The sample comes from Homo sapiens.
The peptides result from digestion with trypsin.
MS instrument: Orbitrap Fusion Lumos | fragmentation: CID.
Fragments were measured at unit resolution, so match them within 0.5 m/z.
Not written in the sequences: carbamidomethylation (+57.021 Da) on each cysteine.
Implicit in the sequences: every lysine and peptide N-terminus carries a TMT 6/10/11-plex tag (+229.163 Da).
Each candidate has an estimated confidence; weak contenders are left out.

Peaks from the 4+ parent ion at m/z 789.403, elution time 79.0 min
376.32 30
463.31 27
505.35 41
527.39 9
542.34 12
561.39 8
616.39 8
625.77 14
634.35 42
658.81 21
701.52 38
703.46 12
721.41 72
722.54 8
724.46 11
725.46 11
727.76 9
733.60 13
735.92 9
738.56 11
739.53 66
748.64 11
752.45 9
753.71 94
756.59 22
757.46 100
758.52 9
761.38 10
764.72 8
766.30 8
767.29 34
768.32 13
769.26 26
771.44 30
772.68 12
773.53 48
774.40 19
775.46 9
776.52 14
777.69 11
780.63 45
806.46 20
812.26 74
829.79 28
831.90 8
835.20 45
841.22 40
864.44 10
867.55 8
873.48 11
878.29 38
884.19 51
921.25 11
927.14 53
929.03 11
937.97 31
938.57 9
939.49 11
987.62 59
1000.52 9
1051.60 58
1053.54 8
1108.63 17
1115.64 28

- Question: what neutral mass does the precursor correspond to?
  It is 3153.583 Da, since (m/z − 1.00728) × 4 gives that value.

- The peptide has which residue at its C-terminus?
  Lysine, K.

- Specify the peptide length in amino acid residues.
  Its length is 24 residues.

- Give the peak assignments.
  y1 = 376.32, y2 = 505.35, y7²⁺ = 527.39, b4 = 542.34, y3-H2O = 616.39, y3 = 634.35, b17³⁺ = 701.52, y4-H2O = 703.46, y4 = 721.41, y4 13C = 722.54, b6 = 738.56, b18³⁺ = 739.53, b12²⁺ = 773.53, b20³⁺ = 812.26, b21³⁺ = 841.22, b7 = 867.55, b14²⁺ = 873.48, b22³⁺ = 884.19, b23³⁺ = 927.14, b15²⁺ = 937.97, y6 = 939.49, b16²⁺ = 987.62, b17²⁺ = 1051.60, y7 = 1053.54, b18²⁺ = 1108.63

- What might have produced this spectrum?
  AAAVPVEFQEHHLSEVQNM[Oxidation]ASEEK
Posterior probability: 0.99
Alternative assignments: none in contention

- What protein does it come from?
  Isocitrate dehydrogenase [NAD] subunit beta, mitochondrial (IDH3B, O43837), residues 73 to 96.

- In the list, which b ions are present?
  b4, b6, b7, b12, b14, b15, b16, b17, b18, b20, b21, b22 and b23.

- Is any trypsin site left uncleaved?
  The peptide contains none.